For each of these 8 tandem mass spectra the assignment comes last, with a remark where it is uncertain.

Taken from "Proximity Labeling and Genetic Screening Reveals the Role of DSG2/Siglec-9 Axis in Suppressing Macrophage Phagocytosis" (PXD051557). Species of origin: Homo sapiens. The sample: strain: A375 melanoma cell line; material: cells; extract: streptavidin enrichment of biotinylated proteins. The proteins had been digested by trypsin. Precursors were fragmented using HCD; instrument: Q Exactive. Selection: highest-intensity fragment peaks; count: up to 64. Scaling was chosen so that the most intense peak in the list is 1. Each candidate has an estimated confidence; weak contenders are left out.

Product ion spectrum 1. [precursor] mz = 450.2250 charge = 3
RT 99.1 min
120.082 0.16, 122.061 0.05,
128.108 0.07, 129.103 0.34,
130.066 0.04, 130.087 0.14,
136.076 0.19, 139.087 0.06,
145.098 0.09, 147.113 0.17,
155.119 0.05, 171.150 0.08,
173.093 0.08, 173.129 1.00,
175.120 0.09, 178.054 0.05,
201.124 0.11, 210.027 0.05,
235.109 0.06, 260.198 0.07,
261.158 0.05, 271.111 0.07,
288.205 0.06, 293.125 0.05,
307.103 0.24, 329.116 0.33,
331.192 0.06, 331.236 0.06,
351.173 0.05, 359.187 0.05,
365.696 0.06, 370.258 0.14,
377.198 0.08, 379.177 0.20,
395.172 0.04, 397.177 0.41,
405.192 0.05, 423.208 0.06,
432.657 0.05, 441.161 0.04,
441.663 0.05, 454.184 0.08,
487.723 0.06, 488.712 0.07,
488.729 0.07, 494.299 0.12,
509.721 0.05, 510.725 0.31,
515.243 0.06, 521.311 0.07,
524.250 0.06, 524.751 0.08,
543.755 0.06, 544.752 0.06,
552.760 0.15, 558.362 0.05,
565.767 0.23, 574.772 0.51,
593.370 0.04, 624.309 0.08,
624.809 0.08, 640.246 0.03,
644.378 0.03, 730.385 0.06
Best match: no reliable match

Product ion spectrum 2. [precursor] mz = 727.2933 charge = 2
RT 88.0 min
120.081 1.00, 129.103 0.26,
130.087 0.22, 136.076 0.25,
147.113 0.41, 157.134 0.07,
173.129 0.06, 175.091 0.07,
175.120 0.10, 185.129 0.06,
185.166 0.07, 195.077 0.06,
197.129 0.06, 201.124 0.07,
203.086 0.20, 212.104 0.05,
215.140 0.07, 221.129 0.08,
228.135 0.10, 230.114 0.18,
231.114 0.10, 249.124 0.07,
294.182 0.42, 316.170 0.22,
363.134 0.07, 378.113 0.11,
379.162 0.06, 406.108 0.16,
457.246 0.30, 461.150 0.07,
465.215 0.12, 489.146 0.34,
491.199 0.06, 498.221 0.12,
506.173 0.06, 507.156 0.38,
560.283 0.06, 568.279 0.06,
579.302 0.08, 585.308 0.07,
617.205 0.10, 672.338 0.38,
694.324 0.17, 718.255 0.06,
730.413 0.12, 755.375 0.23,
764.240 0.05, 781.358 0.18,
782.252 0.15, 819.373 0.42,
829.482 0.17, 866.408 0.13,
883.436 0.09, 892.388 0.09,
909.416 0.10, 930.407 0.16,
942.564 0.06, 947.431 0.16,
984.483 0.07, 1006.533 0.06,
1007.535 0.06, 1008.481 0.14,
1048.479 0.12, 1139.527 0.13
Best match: C[+39.9949]DFTQM[+15.9949]SQYFK - 70%
Peak assignments: {"imm(F)": 120.081, "y1-H2O": 129.103, "y1-NH3": 130.087, "imm(Y)": 136.076, "y1": 147.113, "int. TQ-H2O": 212.104, "int. FT-CO": 221.129, "int. TQ": 230.114, "int. FT-H2O": 231.114, "int. FT": 249.124, "y2": 294.182, "int. QM[+15.9949]S": 363.134, "a3": 378.113, "int. SQY": 379.162, "b3": 406.108, "y3": 457.246, "y7-H2O++": 465.215, "b4-H2O": 489.146, "b4": 507.156, "y4-NH3": 568.279, "y4": 585.308, "b5-H2O": 617.205, "y5": 672.338, "b6-CH4SO": 718.255, "y6-CH4SO": 755.375, "b6-H2O": 764.240, "b6": 782.252, "y6": 819.373, "y7-CH4SO": 883.436, "y7-NH3": 930.407, "y7": 947.431, "y8-CH4SO": 984.483, "y8": 1048.479}

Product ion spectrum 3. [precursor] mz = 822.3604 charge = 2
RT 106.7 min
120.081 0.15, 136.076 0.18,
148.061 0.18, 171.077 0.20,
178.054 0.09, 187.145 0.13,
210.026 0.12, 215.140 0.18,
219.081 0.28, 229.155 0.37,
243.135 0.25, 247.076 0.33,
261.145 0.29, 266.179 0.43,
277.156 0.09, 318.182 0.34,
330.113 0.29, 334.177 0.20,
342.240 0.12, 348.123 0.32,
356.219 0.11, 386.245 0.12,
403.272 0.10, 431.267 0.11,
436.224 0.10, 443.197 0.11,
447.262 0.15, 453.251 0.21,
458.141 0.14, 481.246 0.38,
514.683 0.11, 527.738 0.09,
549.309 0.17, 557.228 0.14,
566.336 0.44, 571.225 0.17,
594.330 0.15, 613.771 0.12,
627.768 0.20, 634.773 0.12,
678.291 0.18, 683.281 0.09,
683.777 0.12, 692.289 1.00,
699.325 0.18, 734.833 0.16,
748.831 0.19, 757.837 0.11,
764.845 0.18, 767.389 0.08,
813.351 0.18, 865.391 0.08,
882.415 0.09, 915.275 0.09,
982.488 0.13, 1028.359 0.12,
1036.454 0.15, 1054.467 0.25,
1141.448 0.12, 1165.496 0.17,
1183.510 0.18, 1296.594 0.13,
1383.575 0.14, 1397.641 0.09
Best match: DMTLEGDDLILEIE + a potassium ion in place of a proton (+37.956 Da) (site open) - 90%
Peak assignments: {"y1": 148.061, "a2": 219.081, "y2-H2O": 243.135, "b2": 247.076, "y2": 261.145, "b3-H2O": 330.113, "b3": 348.123, "int. ILE": 356.219, "b4-H2O": 443.197, "precursor-H2O++": 813.351, "y7": 882.415, "b8": 915.275, "b9": 1028.359, "y9-H2O": 1036.454, "y9": 1054.467, "b10": 1141.448, "y10-H2O": 1165.496, "y10": 1183.510, "y11": 1296.594, "b12": 1383.575, "y12": 1397.641}

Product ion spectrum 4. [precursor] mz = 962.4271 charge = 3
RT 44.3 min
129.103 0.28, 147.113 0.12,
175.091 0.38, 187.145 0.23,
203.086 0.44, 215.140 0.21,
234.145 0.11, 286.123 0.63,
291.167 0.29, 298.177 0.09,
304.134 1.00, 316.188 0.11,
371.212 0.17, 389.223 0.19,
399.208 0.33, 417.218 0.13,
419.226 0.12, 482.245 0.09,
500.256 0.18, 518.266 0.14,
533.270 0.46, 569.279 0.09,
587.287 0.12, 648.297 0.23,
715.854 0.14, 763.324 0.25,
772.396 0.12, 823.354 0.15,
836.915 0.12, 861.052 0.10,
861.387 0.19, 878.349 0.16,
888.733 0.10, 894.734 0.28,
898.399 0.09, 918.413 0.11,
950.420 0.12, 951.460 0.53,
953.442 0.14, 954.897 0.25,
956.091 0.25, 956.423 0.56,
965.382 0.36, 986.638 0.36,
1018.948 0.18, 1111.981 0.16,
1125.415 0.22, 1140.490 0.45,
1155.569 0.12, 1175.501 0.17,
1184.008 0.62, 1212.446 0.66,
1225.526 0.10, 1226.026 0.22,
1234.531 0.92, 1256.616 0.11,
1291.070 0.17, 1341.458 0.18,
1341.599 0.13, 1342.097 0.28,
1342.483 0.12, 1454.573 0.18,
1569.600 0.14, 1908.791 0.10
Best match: MATLTSGGEKPNKDLESC[+57.0215]SDDDNQGSK with an M+1 precursor - 99%
Peak assignments: {"y1-H2O": 129.103, "y1": 147.113, "a2": 175.091, "int. TL-CO": 187.145, "b2": 203.086, "int. TL": 215.140, "y2": 234.145, "b3-H2O": 286.123, "y3": 291.167, "int. TLT-H2O": 298.177, "b3": 304.134, "int. TLT": 316.188, "a4": 389.223, "b4-H2O": 399.208, "b4": 417.218, "y4": 419.226, "b5-H2O": 500.256, "b5": 518.266, "y5": 533.270, "b6-H2O": 587.287, "y6": 648.297, "b14++": 715.854, "y7": 763.324, "b15++": 772.396, "b16++": 836.915, "y24+++": 861.052, "y24+++ isotope": 861.387, "y8": 878.349, "y25+++": 894.734, "y26+++": 918.413, "y17++": 954.897, "precursor-H2O+++": 956.091, "precursor-NH3+++": 956.423, "y9": 965.382, "y18++": 1018.948, "y20++": 1111.981, "y10": 1125.415, "y21++": 1140.490, "y22-NH3++": 1175.501, "y22++": 1184.008, "y11": 1212.446, "y23-H2O++": 1225.526, "y23-NH3++": 1226.026, "y23++": 1234.531, "y24++": 1291.070, "y25++": 1341.599, "y25++ isotope": 1342.097, "y13": 1454.573, "y14": 1569.600, "y17": 1908.791}

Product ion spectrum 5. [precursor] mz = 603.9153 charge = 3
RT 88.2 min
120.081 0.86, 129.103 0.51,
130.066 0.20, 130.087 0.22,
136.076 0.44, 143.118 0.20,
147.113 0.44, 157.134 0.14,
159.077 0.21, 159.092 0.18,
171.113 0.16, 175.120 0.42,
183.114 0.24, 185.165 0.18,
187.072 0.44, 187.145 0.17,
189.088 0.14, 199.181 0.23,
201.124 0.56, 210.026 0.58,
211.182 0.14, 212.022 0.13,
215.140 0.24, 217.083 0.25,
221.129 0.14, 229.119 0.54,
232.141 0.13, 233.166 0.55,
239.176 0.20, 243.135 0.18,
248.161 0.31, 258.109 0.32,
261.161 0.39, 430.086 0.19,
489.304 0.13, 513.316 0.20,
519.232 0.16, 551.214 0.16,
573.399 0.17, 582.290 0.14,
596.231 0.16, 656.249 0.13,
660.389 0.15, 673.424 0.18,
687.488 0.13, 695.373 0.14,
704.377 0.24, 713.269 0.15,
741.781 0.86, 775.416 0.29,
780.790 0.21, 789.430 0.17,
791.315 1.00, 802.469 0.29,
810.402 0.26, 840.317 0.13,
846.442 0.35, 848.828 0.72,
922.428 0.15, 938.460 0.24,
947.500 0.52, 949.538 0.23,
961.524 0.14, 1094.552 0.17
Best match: LDVGNFSWGSEC[+57.0215]C[+57.0215]TR, carrying a sodium ion in place of a proton (+21.982 Da) at an undetermined site - 90%
Peak assignments: {"imm(F)": 120.081, "imm(W)": 159.092, "y1": 175.120, "a2": 201.124, "b2": 229.119, "y4": 596.231, "y10++": 656.249, "y11++": 713.269, "y12++": 741.781, "y13++": 791.315, "y14-NH3++": 840.317, "y14++": 848.828}

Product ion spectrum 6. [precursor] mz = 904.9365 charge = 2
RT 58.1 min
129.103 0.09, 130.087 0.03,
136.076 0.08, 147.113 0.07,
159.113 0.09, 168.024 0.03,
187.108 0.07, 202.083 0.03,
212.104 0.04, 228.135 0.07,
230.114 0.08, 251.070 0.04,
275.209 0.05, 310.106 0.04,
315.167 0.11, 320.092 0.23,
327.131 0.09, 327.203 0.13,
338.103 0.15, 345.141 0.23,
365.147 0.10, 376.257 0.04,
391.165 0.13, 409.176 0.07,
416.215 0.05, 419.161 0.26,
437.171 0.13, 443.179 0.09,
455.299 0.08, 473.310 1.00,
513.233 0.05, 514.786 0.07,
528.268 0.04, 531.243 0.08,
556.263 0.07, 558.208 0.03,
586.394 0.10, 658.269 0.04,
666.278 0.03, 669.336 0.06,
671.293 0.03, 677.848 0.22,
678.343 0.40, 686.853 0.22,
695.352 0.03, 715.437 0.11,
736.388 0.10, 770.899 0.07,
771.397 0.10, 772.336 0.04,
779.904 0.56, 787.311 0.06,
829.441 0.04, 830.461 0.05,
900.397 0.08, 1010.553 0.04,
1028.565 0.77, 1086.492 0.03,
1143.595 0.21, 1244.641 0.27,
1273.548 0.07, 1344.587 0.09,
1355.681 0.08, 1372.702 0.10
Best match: C[+47.9847]VSVQTDPTDEIPTKK - 90%
Peak assignments: {"y1-H2O": 129.103, "y1-NH3": 130.087, "y1": 147.113, "int. VS-CO": 159.113, "int. VS": 187.108, "int. QT-H2O": 212.104, "int. VQ": 228.135, "int. QT": 230.114, "b2": 251.070, "y2": 275.209, "a3": 310.106, "int. SVQ": 315.167, "b3-H2O": 320.092, "int. QTD-H2O": 327.131, "int. PTK": 327.203, "b3": 338.103, "int. QTD": 345.141, "y3": 376.257, "a4": 409.176, "int. SVQT": 416.215, "b4-H2O": 419.161, "b4": 437.171, "int. PTDE": 443.179, "y4-H2O": 455.299, "y4": 473.310, "y9++": 514.786, "int. PTDEI": 556.263, "y5": 586.394, "b6": 666.278, "y12-H2O++": 677.848, "y12-NH3++": 678.343, "y12++": 686.853, "y6": 715.437, "y13++": 736.388, "y14-H2O++": 770.899, "y14-NH3++": 771.397, "y14++": 779.904, "y15++": 829.441, "y7": 830.461, "y9-H2O": 1010.553, "y9": 1028.565, "y10": 1143.595, "y11": 1244.641, "y12-NH3": 1355.681, "y12": 1372.702}

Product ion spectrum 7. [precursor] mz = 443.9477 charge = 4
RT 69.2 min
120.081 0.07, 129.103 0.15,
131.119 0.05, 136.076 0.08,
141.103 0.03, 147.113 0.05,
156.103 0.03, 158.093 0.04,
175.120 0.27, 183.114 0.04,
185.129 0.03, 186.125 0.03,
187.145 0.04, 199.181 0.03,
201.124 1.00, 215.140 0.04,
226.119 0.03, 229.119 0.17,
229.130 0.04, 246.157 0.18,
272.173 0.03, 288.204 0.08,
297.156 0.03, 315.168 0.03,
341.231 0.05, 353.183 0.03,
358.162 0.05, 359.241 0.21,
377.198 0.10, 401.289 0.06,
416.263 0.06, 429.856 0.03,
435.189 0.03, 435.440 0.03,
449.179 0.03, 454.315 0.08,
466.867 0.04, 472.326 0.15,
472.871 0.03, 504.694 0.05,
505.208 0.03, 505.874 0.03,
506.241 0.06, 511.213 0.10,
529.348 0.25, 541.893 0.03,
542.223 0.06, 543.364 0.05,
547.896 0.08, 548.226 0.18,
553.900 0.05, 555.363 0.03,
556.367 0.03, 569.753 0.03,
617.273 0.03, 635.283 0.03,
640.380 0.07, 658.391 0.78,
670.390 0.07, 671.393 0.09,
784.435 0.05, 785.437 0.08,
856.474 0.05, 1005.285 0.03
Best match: no confident match

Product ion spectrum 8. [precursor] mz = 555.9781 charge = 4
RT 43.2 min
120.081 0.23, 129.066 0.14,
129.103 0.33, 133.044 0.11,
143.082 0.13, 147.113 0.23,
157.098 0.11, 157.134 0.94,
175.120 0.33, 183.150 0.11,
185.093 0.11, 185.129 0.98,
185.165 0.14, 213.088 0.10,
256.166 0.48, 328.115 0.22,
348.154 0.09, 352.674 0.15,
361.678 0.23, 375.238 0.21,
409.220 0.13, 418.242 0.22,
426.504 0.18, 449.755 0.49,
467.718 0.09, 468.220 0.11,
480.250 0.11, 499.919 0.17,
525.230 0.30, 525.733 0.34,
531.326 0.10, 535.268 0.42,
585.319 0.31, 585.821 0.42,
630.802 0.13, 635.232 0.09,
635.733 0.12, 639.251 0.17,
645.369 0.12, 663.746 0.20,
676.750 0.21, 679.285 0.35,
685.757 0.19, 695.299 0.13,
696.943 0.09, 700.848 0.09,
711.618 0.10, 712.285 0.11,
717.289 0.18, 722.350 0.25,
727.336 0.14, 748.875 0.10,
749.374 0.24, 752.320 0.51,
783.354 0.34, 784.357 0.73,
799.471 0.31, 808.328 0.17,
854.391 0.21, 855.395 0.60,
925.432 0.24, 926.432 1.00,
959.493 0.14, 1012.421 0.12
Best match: AGNEKEEGETADTVGC[+57.0215]C[+57.0215]SLR plus a calcium ion in place of two protons (+37.947 Da), site not determined - 90%
Peak assignments: {"b2": 129.066, "imm(C(cam))": 133.044, "y1": 175.120, "y5++": 348.154, "y3": 375.238, "y8-H2O++": 467.718, "y8-H2O++ isotope": 468.220, "y4": 535.268, "b12++": 635.232, "b12++ isotope": 635.733, "y11++": 639.251, "b13-H2O++": 676.750, "b13++": 685.757, "y5": 695.299, "y19+++": 717.289, "y6": 752.320}